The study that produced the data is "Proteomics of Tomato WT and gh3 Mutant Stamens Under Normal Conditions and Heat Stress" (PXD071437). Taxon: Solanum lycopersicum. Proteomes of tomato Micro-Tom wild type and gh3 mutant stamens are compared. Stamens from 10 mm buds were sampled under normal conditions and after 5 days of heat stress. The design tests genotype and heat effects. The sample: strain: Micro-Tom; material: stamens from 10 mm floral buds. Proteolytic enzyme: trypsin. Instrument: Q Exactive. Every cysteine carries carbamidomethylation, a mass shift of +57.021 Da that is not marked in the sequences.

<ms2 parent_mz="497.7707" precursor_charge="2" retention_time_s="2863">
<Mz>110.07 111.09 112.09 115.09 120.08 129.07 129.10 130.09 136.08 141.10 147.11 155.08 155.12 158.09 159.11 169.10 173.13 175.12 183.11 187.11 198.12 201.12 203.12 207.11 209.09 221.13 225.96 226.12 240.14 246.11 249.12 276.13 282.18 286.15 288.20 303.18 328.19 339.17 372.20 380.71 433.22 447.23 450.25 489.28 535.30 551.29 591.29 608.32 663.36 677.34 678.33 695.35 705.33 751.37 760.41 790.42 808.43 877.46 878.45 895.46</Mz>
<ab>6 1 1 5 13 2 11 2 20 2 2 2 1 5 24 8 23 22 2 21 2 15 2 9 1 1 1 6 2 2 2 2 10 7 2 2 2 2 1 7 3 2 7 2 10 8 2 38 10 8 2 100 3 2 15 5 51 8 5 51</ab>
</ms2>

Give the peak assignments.
mz,ion
175.12,y1 +R
303.18,y2 +Q
450.25,y3 +F
551.29,y4 +T
608.32,y5 +G
695.35,y6 +S
808.43,y7 +L
895.46,y8 +S
187.11,b2 +VS
158.09,y1-NH3
286.15,y2-NH3
433.22,y3-NH3
591.29,y5-NH3
677.34,y6-H2O
339.17,y6-H2O^2
790.42,y7-H2O
877.46,y8-H2O
169.10,b2-H2O
282.18,b3-H2O
159.11,a2
173.13,int. SL-CO
183.11,int. SL-H2O
201.12,int. SL
221.13,int. TF-CO
246.11,int. SGT
249.12,int. TF
276.13,int. FQ
112.09,imm. R-NH3
120.08,imm. F

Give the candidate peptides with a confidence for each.
VSLSGTFQR 99%

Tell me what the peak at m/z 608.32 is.
Ion y5 is the peak at m/z 608.32: the last 5 residues (GTFQR), charge 1+.

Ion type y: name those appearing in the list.
y1, y2, y3, y4, y5, y6, y7 and y8.

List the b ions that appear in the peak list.
b2.

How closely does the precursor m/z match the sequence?
With a calculated m/z of 497.7694, the error comes to +2.5 ppm.